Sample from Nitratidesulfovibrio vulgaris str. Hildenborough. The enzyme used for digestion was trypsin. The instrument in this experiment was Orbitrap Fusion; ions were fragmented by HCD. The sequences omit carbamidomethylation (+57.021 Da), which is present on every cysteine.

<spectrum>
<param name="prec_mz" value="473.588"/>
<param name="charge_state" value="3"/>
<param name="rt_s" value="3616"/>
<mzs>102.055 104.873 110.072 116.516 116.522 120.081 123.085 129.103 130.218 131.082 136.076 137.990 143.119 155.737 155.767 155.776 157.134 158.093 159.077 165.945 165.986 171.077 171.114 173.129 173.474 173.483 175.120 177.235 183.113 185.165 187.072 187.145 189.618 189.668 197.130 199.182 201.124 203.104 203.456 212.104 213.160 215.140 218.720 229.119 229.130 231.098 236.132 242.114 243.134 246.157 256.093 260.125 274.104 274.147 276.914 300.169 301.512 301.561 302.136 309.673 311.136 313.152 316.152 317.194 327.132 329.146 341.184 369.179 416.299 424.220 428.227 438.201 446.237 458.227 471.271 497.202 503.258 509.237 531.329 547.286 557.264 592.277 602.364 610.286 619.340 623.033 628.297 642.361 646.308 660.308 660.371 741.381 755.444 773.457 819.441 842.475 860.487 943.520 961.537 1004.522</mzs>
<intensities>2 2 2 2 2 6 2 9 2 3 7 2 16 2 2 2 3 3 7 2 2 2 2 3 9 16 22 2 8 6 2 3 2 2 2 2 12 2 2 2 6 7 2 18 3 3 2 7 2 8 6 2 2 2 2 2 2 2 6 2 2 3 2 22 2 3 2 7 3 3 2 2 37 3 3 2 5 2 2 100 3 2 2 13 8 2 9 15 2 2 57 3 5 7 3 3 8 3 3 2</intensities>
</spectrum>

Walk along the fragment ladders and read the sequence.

Precursor record: m/z 473.588 | charge 3+ | neutral mass 1417.742 Da.

From a start of water plus a proton (19.018), the y ions read from the C-terminal end:
y1 175.120: +156.102 = R
y2 246.157: +71.037 = A
y3 317.194: +71.037 = A
y4 446.237: +129.043 = E
y5 547.286: +101.049 = T
y6 660.371: +113.085 = L/I
y7 773.457: +113.086 = L/I
y8 860.487: +87.030 = S
y9 961.537: +101.050 = T
Subtract the last y ion from the whole peptide (MH+): 457.21 = a gap, left open

With a proton (1.007) as the starting point, the b ladder from the N-terminus reads:
b2 229.119: +228.112 = a gap consistent with D + L/I, or E + V, or M + P
b(n) 458.227: +229.108 = a gap consistent with Q + T
b(n) 646.308: +188.081 = a gap consistent with G + M, or S + T

That gives <gap 228.112><gap 229.108>TSLLTEAAR; these steps do not settle the rest. Read L as L or I.

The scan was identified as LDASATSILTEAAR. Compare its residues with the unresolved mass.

LD weighs 228.111, for the gap of 228.112.
ASA weighs 229.106, for the gap of 229.108.
Its calculated mass is 1417.741 Da, and the precursor gives 1417.742.

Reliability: very strong
Labelled peaks: y5 (547.286); y6 (660.371); y4 (446.237); y3 (317.194); y1 (175.120); b2 (229.119); y6-H2O (642.361); a2 (201.124); b7-H2O (628.297); y2 (246.157); y8 (860.487); int LT (215.140); y7 (773.457); int AS (159.077); b4-H2O (369.179); int SAT-H2O (242.114); int TEA (302.136); int DAS-H2O (256.093); y7-H2O (755.444); int TE (231.098); int LT-CO (187.145); y8-H2O (842.475); b5 (458.227); y9 (961.537); y2-NH3 (229.130); y1-NH3 (158.093); y9-H2O (943.520); b8-H2O (741.381); int AS-CO (131.082); int DAS (274.104); y4-H2O (428.227); int SAT (260.125); y3-NH3 (300.169); int DA (187.072); int TE-CO (203.104); imm E (102.055); int LT-H2O (197.130); b7 (646.308); y5++ (274.147)